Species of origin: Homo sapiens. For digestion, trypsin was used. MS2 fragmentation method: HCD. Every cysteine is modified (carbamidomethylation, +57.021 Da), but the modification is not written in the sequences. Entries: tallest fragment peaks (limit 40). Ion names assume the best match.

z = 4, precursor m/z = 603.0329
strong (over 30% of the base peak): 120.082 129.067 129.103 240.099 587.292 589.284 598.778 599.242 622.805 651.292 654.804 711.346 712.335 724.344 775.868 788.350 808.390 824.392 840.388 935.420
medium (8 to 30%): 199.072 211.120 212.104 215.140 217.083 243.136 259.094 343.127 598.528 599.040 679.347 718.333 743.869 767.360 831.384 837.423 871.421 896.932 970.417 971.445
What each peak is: y5 = 651.292, y6 = 788.350, y7 = 935.420, y9 2+ = 589.284, y10 2+ = 654.804, y11 2+ = 711.346, y12 2+ = 775.868, y13 2+ = 840.388, y14 2+ = 896.932, y18 3+ = 718.333, y5-CH4SO = 587.292, y7-CH4SO = 871.421, y10-CH4SO 2+ = 622.805, y11-CH4SO 2+ = 679.347, y12-CH4SO 2+ = 743.869, y12-NH3 2+ = 767.360, y13-CH4SO 2+ = 808.390, y13-H2O 2+ = 831.384, b2-NH3 = 240.099, b6-H2O = 599.242, b7-H2O = 712.335, b9-H2O = 970.417, precursor-H2O 4+ = 598.528, precursor-NH3 4+ = 598.778, int(SE-H2O) = 199.072, int(EL-CO) = 215.140, int(SE) = 217.083, int(EL) = 243.136, int(EE) = 259.094, immonium F = 120.082
Top candidate: QQSGSELEELMNKFHSM[Oxidation]NQR
ID confidence: 0.99
PTMs: oxidation on M17 | Formula: C98H157N31O36S2 | Precursor error: +7.3 ppm | Protein match: Epidermal growth factor receptor kinase substrate 8-like protein 2 (EPS8L2, Q9H6S3) | Protein's organism: Homo sapiens | Neutral mass: 2408.102 Da | Stretches of unproven order: S3-E6, N12-K13, S16-R20